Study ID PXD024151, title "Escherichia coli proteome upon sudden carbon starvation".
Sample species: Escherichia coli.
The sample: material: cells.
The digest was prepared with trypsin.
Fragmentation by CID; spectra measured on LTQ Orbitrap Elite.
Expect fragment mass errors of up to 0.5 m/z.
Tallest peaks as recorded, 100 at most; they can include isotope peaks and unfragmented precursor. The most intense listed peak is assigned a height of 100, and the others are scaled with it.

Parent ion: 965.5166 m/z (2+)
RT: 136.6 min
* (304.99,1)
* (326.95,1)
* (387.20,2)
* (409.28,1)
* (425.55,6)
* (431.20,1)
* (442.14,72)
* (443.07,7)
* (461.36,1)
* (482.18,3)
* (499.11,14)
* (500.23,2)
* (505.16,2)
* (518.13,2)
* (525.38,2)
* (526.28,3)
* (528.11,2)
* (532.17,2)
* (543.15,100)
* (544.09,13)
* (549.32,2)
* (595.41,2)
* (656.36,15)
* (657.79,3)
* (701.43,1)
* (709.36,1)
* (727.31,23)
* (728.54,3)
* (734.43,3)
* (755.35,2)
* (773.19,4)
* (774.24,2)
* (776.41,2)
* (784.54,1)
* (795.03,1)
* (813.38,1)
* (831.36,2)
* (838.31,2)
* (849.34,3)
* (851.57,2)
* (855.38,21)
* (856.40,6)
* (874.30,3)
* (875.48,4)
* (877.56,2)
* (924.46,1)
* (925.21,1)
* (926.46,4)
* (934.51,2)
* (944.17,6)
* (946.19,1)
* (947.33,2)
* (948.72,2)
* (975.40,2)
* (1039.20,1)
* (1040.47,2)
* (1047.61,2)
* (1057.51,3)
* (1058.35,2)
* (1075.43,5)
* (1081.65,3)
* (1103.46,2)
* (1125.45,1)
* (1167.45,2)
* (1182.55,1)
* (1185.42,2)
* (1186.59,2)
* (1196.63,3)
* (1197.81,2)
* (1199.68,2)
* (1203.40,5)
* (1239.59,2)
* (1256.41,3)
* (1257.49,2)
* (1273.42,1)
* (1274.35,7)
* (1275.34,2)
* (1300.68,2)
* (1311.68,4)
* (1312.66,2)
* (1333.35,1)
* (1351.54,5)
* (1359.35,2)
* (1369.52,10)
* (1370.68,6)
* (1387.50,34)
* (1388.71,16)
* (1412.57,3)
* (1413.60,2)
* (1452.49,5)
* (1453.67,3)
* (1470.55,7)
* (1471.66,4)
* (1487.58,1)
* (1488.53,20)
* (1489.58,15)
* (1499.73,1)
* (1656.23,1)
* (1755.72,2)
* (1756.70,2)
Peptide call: TSELSTDDIIQAITPAVR
Estimated confidence: high
PTMs: none | Elemental formula: C82H140N22O31 | Calculated mass: 1929.0055 Da | Error: +6.8 ppm | Matched intensity: 69% | Bond coverage: 10 of 17 | Source protein: Autoinducer 2 import ATP-binding protein LsrA (lsrA, Q8XAY7) | Protein's organism: Escherichia coli | Precursor neutral mass: 1929.019 Da
Peaks accounted for:
543.15	y5
442.14	y4
1387.50	b13
727.31	y7
855.38	y8
1488.53	b14
1489.58	b14 M+1
656.36	y6 or y12++
544.09	y5 M+1
1369.52	b13-H2O
443.07	y4 M+1
1274.35	b12
1470.55	b14-H2O
856.40	y8 M+1
1075.43	b10
1203.40	b11
1311.68	y12
1057.51	b10-H2O
1412.57	y13
1256.41	b12-H2O
1196.63	y11
1081.65	y10
849.34	b8
1755.72	b17
1312.66	y12 M+1
838.31	y8-NH3
1756.70	b17 M+1
518.13	b5
1058.35	b10-H2O M+1
1275.34	b12 M+1
1197.81	y11 M+1
1413.60	y13 M+1